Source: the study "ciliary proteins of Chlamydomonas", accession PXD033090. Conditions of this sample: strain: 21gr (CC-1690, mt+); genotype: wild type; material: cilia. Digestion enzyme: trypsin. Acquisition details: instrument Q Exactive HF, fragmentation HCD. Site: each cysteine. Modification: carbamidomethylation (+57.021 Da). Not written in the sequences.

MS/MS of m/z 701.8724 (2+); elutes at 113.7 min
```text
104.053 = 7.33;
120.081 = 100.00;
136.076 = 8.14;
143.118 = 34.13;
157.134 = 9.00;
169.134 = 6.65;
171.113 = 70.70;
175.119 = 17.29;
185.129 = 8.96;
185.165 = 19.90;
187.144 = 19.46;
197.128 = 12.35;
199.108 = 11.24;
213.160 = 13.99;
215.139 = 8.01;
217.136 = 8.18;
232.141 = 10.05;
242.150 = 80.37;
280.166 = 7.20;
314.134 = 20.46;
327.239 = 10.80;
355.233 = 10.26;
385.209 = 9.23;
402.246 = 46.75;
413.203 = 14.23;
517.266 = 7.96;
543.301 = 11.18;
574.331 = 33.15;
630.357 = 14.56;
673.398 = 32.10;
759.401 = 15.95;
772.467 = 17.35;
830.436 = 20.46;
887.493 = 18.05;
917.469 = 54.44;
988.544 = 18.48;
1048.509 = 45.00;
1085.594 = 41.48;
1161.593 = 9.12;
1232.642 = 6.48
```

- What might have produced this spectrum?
  - GLALMSAELDGIGR (prob. 0.99)

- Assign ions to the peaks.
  [(104.053, "immonium M"), (143.118, "a2"), (157.134, "internal LA-CO"), (171.113, "b2"), (175.119, "y1"), (185.129, "internal LA"), (232.141, "y2"), (242.150, "b3"), (327.239, "a4"), (355.233, "b4"), (402.246, "y4"), (630.357, "y6"), (759.401, "y7"), (830.436, "y8"), (917.469, "y9"), (1048.509, "y10"), (1161.593, "y11")]

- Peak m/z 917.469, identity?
  What appears at m/z 917.469 is y9, namely the last 9 residues (SAELDGIGR), charge 1+.